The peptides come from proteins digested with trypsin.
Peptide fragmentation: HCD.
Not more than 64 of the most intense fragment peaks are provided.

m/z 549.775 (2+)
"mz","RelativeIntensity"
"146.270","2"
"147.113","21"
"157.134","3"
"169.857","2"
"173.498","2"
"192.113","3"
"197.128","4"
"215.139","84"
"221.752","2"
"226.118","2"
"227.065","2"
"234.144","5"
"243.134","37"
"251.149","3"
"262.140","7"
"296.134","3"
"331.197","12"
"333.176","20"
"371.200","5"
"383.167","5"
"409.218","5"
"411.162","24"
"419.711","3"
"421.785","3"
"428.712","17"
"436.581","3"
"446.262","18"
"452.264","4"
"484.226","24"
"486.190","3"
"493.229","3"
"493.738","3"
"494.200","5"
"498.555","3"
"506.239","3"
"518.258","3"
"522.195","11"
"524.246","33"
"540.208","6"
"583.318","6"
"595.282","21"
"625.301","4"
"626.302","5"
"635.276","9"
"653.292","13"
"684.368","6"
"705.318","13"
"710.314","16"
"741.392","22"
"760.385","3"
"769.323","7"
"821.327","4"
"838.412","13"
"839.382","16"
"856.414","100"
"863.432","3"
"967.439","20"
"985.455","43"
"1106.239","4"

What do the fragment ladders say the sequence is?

The precursor appears at m/z 549.775 with charge 2+; its neutral mass is 1097.535 Da.

From the C-terminus, the y series, with water plus one proton (19.018) as its origin:
y1 147.113: +128.095 = K
y2 262.140: +115.027 = D
y3 333.176: +71.036 = A
y4 446.262: +113.086 = L/I
y5 583.318: +137.056 = H
y6 684.368: +101.050 = T
y7 741.392: +57.024 = G
y8 856.414: +115.022 = possibly D
y9 985.455: +129.041 = E
The last y ion falls 113.09 short of MH+, which corresponds to L/I

b ladder (N-terminus first), start = proton (1.007):
b2 243.134: +242.127 = possibly E + L/I, or K + N (order not shown)
b 653.292: +410.158 = a stretch that the mass alone does not identify

Sequence with mass gaps: LE[115.022]GTHLADK. Mass does not tell L from I, so L stands for either.

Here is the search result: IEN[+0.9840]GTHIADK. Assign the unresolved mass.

115.022 = N[+0.9840] (calculated 115.027)
Peptide mass: 1097.535 Da (calculated).

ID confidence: firm
Interpreted peaks: 147.113 -> y1+, 215.139 -> a2+, 243.134 -> b2+, 251.149 -> int. HI, 262.140 -> y2+, 296.134 -> int. GTH, 333.176 -> y3+, 371.200 -> y7++, 409.218 -> int. GTHI, 411.162 -> int. N[+0.9840]GTH, 419.711 -> y8-H2O++, 428.712 -> y8++, 446.262 -> y4+, 484.226 -> y9-H2O++, 493.229 -> y9++, 583.318 -> y5+, 635.276 -> b6-H2O+, 653.292 -> b6+, 684.368 -> y6+, 741.392 -> y7+, 838.412 -> y8-H2O+, 839.382 -> y8-NH3+, 856.414 -> y8+, 967.439 -> y9-H2O+, 985.455 -> y9+